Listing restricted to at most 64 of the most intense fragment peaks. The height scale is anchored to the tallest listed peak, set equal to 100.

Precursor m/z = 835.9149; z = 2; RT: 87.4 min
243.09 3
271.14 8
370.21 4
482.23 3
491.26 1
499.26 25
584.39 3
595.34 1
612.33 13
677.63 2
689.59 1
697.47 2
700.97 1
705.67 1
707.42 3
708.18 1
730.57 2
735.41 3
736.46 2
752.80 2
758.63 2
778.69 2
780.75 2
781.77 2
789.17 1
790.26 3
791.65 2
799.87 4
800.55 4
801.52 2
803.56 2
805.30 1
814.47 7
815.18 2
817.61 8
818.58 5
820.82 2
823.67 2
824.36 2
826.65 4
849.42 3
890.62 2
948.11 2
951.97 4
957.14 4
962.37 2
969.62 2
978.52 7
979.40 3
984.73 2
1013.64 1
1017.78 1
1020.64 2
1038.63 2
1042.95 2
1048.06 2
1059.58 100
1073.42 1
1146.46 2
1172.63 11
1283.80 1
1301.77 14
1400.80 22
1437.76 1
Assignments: 491.26 -> y4, 735.41 -> y6 +DE, 849.42 -> y7 +N, 962.37 -> y8 +L, 1059.58 -> y9 +P, 1172.63 -> y10 +I, 1301.77 -> y11 +E, 1400.80 -> y12 +V, 271.14 -> b2 +[+57.0215]-NV, 370.21 -> b3 +V, 499.26 -> b4 +E, 612.33 -> b5 +I, 1437.76 -> b12, 482.23 -> b4-NH3, 243.09 -> a2, 584.39 -> a5, 736.46 -> y6 M+1
Best match: [+57.0215]-NVVEIPLNDEEQSK, likely, 65% / another sequence or form, unlikely, 35%

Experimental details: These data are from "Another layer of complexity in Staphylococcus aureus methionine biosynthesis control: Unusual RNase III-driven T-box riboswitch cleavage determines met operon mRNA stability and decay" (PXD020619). Origin (species): Staphylococcus aureus subsp. aureus str. Newman. Digestion of the proteins employed trypsin. The experiment used CID for fragmentation. MS2 resolution: low (0.5 m/z tolerance).